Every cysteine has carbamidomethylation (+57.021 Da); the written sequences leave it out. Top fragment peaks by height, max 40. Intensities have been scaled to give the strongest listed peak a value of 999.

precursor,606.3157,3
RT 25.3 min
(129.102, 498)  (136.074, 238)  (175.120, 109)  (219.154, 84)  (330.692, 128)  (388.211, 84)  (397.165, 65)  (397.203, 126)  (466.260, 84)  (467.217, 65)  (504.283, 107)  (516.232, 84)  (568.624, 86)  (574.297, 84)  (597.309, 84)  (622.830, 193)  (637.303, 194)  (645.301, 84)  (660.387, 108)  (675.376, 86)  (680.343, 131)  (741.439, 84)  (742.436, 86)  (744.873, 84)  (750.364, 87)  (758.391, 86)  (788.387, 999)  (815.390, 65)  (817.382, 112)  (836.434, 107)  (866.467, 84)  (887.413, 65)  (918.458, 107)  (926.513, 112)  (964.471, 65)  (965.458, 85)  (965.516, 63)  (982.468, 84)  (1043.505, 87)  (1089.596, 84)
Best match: LKSEDLAEGVDVRTER
Estimated confidence: 99%
Alternatives: n/a
Formula: C75H129N23O29
Theoretical neutral mass: 1815.9327 Da
Intensity explained: 41%
Precursor neutral mass: 1815.925 Da
Ions assigned:
(129.102, 498) [n/a]  (136.074, 238) [n/a]  (175.120, 109) [y1]  (219.154, 84) [n/a]  (330.692, 128) [y5^2]  (388.211, 84) [y6^2]  (397.165, 65) [n/a]  (397.203, 126) [n/a]  (466.260, 84) [y8^2]  (467.217, 65) [n/a]  (504.283, 107) [n/a]  (516.232, 84) [n/a]  (568.624, 86) [y15^3]  (574.297, 84) [n/a]  (597.309, 84) [n/a]  (622.830, 193) [y11^2]  (637.303, 194) [n/a]  (645.301, 84) [n/a]  (660.387, 108) [y5]  (675.376, 86) [n/a]  (680.343, 131) [y12^2]  (741.439, 84) [n/a]  (742.436, 86) [n/a]  (744.873, 84) [y13^2]  (750.364, 87) [n/a]  (758.391, 86) [y6-17]  (788.387, 999) [y14^2]  (815.390, 65) [n/a]  (817.382, 112) [n/a]  (836.434, 107) [n/a]  (866.467, 84) [n/a]  (887.413, 65) [n/a]  (918.458, 107) [n/a]  (926.513, 112) [n/a]  (964.471, 65) [n/a]  (965.458, 85) [n/a]  (965.516, 63) [n/a]  (982.468, 84) [n/a]  (1043.505, 87) [y9-17]  (1089.596, 84) [n/a]

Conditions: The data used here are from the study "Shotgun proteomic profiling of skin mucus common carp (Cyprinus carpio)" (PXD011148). Species: Cyprinus carpio. Sample conditions: material: skin mucus; treatment: Ichthyophthirius multifiliis exposure by cohabitation; time: 9 days post-exposure; group: exposed 9 days. The enzyme used for digestion was trypsin. Run on TripleTOF 5600.